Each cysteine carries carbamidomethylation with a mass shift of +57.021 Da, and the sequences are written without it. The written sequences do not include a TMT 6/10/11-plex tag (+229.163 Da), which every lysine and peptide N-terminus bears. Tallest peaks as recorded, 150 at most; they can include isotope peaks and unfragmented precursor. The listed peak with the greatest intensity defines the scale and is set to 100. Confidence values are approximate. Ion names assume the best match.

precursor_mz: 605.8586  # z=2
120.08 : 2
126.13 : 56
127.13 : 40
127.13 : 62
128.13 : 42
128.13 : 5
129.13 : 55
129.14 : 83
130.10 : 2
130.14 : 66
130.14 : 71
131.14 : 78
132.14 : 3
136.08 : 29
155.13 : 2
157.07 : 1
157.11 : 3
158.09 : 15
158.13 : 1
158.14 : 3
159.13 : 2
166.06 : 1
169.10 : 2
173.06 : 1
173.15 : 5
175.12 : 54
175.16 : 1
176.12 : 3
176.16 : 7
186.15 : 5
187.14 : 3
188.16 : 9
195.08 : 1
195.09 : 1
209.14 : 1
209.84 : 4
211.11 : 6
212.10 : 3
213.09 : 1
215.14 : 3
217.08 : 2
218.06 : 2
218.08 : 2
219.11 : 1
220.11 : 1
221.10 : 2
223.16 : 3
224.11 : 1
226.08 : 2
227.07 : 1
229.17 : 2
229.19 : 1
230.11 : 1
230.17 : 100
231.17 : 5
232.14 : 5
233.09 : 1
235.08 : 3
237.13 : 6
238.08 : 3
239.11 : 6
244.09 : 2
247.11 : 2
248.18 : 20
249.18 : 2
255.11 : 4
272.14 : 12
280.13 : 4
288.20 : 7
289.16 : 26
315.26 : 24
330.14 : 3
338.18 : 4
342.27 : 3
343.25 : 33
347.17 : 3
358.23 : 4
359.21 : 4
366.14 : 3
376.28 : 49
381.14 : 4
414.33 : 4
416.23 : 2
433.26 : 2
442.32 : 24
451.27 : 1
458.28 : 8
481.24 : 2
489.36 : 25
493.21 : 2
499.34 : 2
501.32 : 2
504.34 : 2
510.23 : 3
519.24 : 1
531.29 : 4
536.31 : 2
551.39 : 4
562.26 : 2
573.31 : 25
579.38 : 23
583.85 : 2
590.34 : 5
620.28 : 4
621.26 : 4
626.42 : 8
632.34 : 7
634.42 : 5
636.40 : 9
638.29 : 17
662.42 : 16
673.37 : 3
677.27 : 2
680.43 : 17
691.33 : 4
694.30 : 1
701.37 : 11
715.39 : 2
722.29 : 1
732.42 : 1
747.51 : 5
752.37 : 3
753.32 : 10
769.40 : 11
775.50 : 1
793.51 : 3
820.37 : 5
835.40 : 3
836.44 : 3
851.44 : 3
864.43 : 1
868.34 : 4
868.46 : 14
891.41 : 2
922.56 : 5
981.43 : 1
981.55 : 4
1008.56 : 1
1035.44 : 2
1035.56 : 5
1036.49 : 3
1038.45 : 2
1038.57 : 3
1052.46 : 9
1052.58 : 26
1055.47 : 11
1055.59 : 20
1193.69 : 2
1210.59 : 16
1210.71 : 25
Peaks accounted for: [(175.12, "y1"), (289.16, "y2"), (531.29, "y4"), (632.34, "y5"), (769.40, "y6"), (868.46, "y7"), (343.25, "b1"), (442.32, "b2"), (579.38, "b3"), (680.43, "b4"), (793.51, "b5"), (922.56, "b6"), (157.11, "y1-H2O"), (158.09, "y1-NH3"), (272.14, "y2-NH3"), (752.37, "y6-NH3"), (851.44, "y7-NH3"), (662.42, "b4-H2O"), (775.50, "b5-H2O"), (315.26, "a1"), (414.33, "a2"), (551.39, "a3"), (1210.71, "p"), (338.18, "internal VHT"), (451.27, "internal VHTL"), (481.24, "internal HTLE"), (230.17, "cleaved tag"), (126.13, "tag reporter"), (127.13, "tag reporter"), (127.13, "tag reporter"), (128.13, "tag reporter"), (128.13, "tag reporter"), (129.13, "tag reporter"), (129.14, "tag reporter"), (130.14, "tag reporter"), (130.14, "tag reporter"), (131.14, "tag reporter"), (132.14, "tag reporter isotope"), (176.12, "y1 isotope"), (231.17, "cleaved tag isotope")]
Match: IVHTLENR
Posterior probability: 99%
Mods: only the fixed ones | Matched intensity: 65% | Bonds covered: 7 of 7 | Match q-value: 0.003 | Residues the ladder does not order: none

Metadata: The peptides result from digestion with trypsin. The data come from Q Exactive. Note that fragments of known charge are reported as if singly charged.